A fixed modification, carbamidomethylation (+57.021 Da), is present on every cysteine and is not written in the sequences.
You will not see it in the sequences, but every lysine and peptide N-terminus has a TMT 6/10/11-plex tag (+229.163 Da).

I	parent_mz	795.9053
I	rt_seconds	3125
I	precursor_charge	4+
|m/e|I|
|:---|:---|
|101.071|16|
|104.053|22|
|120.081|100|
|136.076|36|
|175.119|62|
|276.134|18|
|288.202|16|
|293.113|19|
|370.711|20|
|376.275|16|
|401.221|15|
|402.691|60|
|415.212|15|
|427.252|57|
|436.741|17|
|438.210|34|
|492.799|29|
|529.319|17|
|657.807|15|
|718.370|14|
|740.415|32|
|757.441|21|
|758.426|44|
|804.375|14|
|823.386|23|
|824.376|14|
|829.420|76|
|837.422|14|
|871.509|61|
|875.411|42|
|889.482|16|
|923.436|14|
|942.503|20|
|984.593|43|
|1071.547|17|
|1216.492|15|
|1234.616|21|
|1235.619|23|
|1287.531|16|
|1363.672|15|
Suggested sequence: FADMEVSGVTIQPGSSLDGQTLEETALR
Estimated confidence: low
Fragment assignments:
101.071 → imm(Q)
104.053 → imm(M)
120.081 → imm(F)
175.119 → y1+
288.202 → y2+
718.370 → y6+
823.386 → b5+
837.422 → y16++
1235.619 → y24-NH3++
Probable second peptide in the scan: SPQDM[+15.9949]AFQYELPEWLER (3+), giving b5+ 804.375, y6+ 829.420, b6+ 875.411, y7+ 942.503, y8+ 1071.547, y9+ 1234.616

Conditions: This one is from Oceanidesulfovibrio marinus. A sulfate-reducing bacterium isolated from deep-sea cold seep sediment was grown in sulfate-reducing medium with different added sulfur sources (sulfate, thiosulfate, sulfite, sulfide) or incubated in situ at a cold seep versus the laboratory, and its proteome was compared by TMT-labelled quantitative proteomics. The runs are high-pH reverse-phase fractions of a pooled TMT-labelled peptide mixture. Proteins were proteolysed with trypsin. Instrument = Q Exactive Plus; fragmentation = HCD.